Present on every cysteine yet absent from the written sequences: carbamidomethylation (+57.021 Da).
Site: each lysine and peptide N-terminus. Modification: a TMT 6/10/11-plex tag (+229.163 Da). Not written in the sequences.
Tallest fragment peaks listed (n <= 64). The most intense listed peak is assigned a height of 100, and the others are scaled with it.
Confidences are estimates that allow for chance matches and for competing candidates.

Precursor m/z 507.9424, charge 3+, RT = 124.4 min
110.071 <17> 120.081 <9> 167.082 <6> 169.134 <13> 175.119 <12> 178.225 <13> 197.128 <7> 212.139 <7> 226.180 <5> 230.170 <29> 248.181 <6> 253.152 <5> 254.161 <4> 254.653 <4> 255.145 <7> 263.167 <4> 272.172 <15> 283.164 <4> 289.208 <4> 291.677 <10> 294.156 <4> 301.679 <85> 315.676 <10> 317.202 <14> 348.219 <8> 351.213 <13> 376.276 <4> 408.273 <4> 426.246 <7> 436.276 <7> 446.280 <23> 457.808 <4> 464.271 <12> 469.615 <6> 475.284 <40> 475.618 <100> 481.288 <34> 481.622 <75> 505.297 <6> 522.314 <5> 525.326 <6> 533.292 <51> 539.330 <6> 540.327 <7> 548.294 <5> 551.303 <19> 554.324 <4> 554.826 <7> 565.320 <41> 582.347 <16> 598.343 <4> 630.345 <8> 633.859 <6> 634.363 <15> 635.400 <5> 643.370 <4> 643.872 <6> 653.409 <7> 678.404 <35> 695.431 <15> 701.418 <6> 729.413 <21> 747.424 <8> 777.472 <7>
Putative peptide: SFS[Phospho]PVLGPRPR (99%)
Chemical formula: C63[13C]4H110N18[15N]O19P
Error: -0.9 ppm
Bonds covered: 8 of 10
From protein: Palmitoyltransferase ZDHHC8 (Zdhhc8, Q5Y5T5)
Stretches of unproven order: P4-V5, P8-R9
Ions assigned:
- 533.292: b3-H3PO4
- 565.320: y5-NH3
- 475.284: p-H3PO4^3
- 678.404: y6-NH3
- 230.170: intact tag
- 446.280: y8^2
- 729.413: b5-H3PO4
- 582.347: y5
- 272.172: y2
- 695.431: y6
- 317.202: b1
- 351.213: int(PRP)
- 464.271: b2
- 175.119: y1
- 291.677: y5^2
- 120.081: imm F
- 630.345: b4-H3PO4
- 348.219: y6^2
- 777.472: y7-NH3
- 255.145: y2-NH3
- 436.276: a2
- 525.326: y4
- 254.161: y2-H2O
- 254.653: y4-NH3^2
- 283.164: y5-NH3^2
- 554.324: y10-H3PO4^2
- 289.208: a1
- 263.167: y4^2

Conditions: Sample species: Mus musculus. Conditions of this sample: strain: mouse embryonic fibroblasts; material: cells; medium: 25 mM glucose medium; extract: Fe-NTA phosphopeptide enrichment; mixed genotypes: IRE1 knockout and IRE1 knockout with IRE1-HA re-expression. Digested with trypsin. MS instrument: Orbitrap Fusion Lumos | fragmentation: HCD.